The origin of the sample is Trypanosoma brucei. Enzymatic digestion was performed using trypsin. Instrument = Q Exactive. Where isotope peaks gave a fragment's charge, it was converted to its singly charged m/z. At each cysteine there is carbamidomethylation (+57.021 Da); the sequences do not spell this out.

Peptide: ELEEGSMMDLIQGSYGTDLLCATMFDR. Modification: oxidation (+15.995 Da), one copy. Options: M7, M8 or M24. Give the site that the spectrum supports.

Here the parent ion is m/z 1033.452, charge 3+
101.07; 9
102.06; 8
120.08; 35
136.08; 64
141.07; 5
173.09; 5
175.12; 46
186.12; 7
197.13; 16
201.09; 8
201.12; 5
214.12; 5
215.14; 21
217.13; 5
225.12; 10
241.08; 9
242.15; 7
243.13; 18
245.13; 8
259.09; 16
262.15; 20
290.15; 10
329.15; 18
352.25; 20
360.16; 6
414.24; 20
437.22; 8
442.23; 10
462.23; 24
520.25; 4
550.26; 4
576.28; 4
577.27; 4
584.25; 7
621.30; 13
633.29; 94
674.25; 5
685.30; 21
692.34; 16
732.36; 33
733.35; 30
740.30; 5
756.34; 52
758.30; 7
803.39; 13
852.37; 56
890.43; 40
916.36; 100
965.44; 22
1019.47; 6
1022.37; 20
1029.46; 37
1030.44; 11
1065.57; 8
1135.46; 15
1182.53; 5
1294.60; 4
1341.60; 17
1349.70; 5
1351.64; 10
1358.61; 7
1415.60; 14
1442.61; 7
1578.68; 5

Result: site M24, ELEEGSMMDLIQGSYGTDLLCATM(+15.99)FDR. A modification at M24 accounts for y6 at 756.34, y7 at 916.36 and y8 at 1029.46, whereas one at M8 does not. The modification must be on M24, not on M7, to fit y6 at 756.34, y7 at 916.36 and y8 at 1029.46.

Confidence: 99%
Ions assigned: 101.07 is imm. Q, 102.06 is a1, 120.08 is imm. F, 136.08 is imm. Y, 173.09 is int AT, 175.12 is y1, 215.14 is a2, 225.12 is b2-H2O, 241.08 is int EE-H2O, 242.15 is int IQ, 243.13 is b2, 259.09 is int EE, 290.15 is y2, 360.16 is int MDL, 437.22 is y3, 520.25 is y4-CH4SO, 584.25 is y4, 621.30 is y5-CH4SO, 685.30 is y5, 692.34 is y6-CH4SO, 756.34 is y6, 758.30 is b7-H2O, 852.37 is y7-CH4SO, 916.36 is y7, 1022.37 is b9, 1029.46 is y8, 1135.46 is b10, 1341.60 is y11-NH3, 1351.64 is y12-CH4SO, 1358.61 is y11, 1415.60 is b13-H2O, 1578.68 is y13